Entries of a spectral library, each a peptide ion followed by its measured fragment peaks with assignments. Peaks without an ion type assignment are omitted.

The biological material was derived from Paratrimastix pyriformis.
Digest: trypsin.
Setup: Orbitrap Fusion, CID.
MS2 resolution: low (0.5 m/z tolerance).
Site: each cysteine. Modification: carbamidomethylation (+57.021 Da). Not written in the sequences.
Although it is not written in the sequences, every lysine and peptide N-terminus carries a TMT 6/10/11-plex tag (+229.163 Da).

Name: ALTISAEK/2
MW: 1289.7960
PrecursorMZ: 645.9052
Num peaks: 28
273.29 172 a1
301.29 574 b1
376.29 741 y1
386.31 138 a2
414.36 574 b2
497.39 108 b3-18
505.32 451 y2
515.38 758 b3
576.30 376 y3
577.20 51 y3 13C
610.39 270 b4-18
628.38 577 b4
629.43 67 b4 13C
636.84 770 prec-18^2+
663.40 999 y4
664.57 95 y4 13C
697.47 58 b5-18
715.44 277 b5
758.45 48 y5-18
768.46 113 b6-18
776.45 636 y5
786.47 278 b6
859.45 64 y6-18
877.51 951 y6
878.60 54 y6 13C
887.52 82 a7
915.58 750 b7
990.65 582 y7
Confidence: almost certain, 99%

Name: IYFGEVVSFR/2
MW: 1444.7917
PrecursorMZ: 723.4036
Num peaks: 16
315.27 169 a1
343.26 353 b1
392.22 88 y3-17
506.36 201 b2
508.25 80 y4
607.34 302 y5
653.29 111 b3
714.50 418 prec-18^2+
793.35 234 y7
839.39 531 b5
938.53 320 b6
940.52 343 y8
1037.58 258 b7
1103.72 999 y9
1124.66 131 b8
1253.74 98 b9-18
Confidence: almost certain, 99%